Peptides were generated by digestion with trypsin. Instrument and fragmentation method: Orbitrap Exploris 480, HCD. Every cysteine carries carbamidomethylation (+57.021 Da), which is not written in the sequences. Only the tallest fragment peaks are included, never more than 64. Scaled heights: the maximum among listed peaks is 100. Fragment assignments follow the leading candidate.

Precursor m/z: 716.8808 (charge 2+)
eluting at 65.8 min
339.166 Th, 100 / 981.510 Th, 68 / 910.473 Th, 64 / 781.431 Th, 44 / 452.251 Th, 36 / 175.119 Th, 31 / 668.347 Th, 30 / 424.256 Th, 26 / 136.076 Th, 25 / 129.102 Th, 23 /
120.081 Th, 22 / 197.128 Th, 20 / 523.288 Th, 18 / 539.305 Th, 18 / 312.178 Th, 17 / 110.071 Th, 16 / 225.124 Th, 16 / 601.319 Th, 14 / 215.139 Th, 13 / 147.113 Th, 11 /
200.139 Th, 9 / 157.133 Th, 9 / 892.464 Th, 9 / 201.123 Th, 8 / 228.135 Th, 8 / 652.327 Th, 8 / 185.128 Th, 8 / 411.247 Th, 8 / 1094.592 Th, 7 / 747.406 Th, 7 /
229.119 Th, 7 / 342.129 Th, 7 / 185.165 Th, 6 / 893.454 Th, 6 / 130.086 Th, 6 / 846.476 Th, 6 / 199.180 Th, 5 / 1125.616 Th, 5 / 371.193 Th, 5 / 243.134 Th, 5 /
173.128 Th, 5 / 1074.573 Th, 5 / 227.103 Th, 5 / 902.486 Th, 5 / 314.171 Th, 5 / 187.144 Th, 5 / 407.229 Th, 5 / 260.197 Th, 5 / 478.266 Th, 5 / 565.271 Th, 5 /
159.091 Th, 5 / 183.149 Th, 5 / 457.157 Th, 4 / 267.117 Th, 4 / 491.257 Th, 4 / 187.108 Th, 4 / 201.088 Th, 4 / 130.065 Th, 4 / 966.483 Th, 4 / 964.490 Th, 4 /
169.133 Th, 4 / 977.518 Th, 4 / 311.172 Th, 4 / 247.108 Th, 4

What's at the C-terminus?
R (arginine).

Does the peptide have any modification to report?
Yes, the peptide has cyclisation to pyroglutamate on the N-terminus.

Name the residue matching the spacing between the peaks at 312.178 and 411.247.
The residue matching the gap of 99.069 is valine (V), residue mass 99.068.

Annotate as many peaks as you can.
110.071 is H immonium, 157.133 is LA-28 internal, 175.119 is y1, 185.128 is LA internal, 197.128 is a2, 200.139 is LN-28 internal, 201.088 is AE internal, 215.139 is EL-28 internal, 225.124 is b2, 228.135 is LN internal, 243.134 is EL internal, 311.172 is a3, 312.178 is y2, 314.171 is LAE internal, 339.166 is b3, 371.193 is LEQ internal, 411.247 is y3, 424.256 is a4, 452.251 is b4, 491.257 is y8^2, 523.288 is b5, 539.305 is y4, 652.327 is b6, 668.347 is y5, 747.406 is b7-18, 781.431 is y6, 892.464 is y7-18, 893.454 is y7-17, 910.473 is y7, 964.490 is y8-17, 981.510 is y8, 1094.592 is y9

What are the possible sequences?
[Gln->pyro-Glu]-QLNLAELEQVHR
Certainty: 0.99